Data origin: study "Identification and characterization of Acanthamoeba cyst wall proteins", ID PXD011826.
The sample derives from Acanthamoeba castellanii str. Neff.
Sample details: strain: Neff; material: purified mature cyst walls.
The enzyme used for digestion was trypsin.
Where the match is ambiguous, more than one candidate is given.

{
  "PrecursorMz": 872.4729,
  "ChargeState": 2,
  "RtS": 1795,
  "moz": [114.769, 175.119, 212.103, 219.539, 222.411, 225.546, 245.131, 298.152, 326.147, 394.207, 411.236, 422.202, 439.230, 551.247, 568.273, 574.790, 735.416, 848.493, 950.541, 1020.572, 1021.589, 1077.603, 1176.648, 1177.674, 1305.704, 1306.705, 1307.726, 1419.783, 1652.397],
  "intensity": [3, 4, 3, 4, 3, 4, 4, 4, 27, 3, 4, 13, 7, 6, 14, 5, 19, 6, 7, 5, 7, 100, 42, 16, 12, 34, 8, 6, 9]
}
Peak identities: 175.119: y1, 212.103: b3, 298.152: a4, 326.147: b4, 411.236: a5, 422.202: b5-NH3, 439.230: b5, 551.247: b6-NH3, 568.273: b6, 735.416: y7, 848.493: y8, 1020.572: y10, 1077.603: y11, 1305.704: y13
Putative peptide: PGGNIEVGATLGAGYIVR
Match confidence: 0.99
Bonds covered: 9 of 17; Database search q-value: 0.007; Protein's organism: Acanthamoeba castellanii